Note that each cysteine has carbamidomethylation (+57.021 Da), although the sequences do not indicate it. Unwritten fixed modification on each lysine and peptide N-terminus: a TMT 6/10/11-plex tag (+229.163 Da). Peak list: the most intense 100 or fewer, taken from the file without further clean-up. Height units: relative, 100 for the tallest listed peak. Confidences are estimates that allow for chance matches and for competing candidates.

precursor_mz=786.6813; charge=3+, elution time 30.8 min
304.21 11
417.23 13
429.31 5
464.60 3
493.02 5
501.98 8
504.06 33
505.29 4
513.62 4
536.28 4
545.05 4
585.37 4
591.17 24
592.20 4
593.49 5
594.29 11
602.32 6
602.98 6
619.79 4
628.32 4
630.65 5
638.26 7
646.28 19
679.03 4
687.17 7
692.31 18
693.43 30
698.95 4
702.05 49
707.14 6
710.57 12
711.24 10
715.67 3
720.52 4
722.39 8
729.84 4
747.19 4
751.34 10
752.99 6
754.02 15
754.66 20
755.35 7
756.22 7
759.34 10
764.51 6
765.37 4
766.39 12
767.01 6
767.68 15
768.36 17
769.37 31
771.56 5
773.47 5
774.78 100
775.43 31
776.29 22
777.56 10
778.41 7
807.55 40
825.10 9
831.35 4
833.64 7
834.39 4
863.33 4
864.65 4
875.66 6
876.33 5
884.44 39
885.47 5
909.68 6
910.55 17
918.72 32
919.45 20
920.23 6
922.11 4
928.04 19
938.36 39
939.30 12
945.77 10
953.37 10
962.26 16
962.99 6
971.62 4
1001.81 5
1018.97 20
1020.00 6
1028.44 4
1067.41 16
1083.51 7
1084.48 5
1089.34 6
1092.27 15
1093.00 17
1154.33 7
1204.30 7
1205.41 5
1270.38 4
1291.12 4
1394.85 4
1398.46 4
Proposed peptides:
1. AQSNGSGNGSDSEMDTSSLER: 0.99
Modifications: only the fixed ones
Formula: C87[13C]4H149N28[15N]O42S
Share of listed intensity explained: 40%
Bond coverage: 14 of 20
Peak labels: 304.21 is y2, 417.23 is y3, 429.31 is b2, 504.06 is y4, 591.17 is y5, 592.20 is y5 iso1, 646.28 is b12(2+), 687.17 is b5, 692.31 is y6, 702.05 is b13-H2O(2+), 710.57 is b13(2+), 764.51 is y14(2+), 807.55 is y7, 831.35 is b7, 884.44 is b16(2+), 918.72 is b17-H2O(2+), 928.04 is b17(2+), 938.36 is y8, 939.30 is y8 iso1, 962.26 is b18-H2O(2+), 1018.97 is b19-H2O(2+), 1067.41 is y9, 1089.34 is b10, 1092.27 is b20(2+), 1154.33 is y10

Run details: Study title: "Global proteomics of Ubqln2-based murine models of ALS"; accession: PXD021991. Organisms in this study: Homo sapiens and Mus musculus. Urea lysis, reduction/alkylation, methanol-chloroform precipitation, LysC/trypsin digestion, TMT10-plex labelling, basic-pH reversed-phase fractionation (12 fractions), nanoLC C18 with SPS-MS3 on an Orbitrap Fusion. Experimental condition: material: hippocampus; tmt channels: Ubqln2 knockout and wild type littermates mixed; method: TMT10-plex SPS-MS3, Orbitrap Fusion; fraction: 4. Cleavage enzyme: trypsin. Peptides were fragmented with CID. MS2 resolution: low (0.5 m/z tolerance).